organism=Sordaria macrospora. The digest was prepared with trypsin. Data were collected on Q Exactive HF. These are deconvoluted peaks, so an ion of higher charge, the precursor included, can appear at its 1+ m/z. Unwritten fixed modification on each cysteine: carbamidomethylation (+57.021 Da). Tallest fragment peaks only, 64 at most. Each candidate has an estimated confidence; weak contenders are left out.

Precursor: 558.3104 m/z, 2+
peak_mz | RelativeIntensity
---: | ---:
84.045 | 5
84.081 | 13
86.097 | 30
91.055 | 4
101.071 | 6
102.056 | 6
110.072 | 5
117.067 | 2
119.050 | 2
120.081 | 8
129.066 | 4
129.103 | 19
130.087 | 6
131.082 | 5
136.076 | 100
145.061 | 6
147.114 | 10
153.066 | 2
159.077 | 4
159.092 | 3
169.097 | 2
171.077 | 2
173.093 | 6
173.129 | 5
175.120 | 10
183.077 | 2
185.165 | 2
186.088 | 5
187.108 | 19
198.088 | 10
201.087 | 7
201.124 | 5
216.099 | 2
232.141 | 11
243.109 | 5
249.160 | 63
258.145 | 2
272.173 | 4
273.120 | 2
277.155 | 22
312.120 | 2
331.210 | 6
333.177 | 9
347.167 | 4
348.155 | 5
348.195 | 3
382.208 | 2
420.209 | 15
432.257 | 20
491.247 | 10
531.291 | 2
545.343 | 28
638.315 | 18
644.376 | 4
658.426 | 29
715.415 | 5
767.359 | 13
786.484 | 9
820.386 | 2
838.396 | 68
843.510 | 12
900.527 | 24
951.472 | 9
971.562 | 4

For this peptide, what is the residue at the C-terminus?
R, arginine.

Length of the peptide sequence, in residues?
A total of 12 residues.

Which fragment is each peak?
175.120 = y1 +R | 232.141 = y2 +G | 331.210 = y3 +V | 432.257 = y4 +T | 545.343 = y5 +L | 658.426 = y6 +L | 786.484 = y7 +Q | 843.510 = y8 +G | 900.527 = y9 +G | 971.562 = y10 +A | 145.061 = b2 +GS | 216.099 = b3 +A | 273.120 = b4 +G | 198.088 = b3-18 | 117.067 = a2 | 186.088 = AGG internal | 243.109 = GGQ internal | 258.145 = TVG internal | 84.045 = imm. Q-17 | 86.097 = imm. L/I | 101.071 = imm. Q

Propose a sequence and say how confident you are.
GSAGGQLLTVGR (firm, 99%)

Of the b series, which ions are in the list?
b2, b3 and b4.

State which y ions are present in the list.
y1, y2, y3, y4, y5, y6, y7, y8, y9 and y10.

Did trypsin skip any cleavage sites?
None were missed.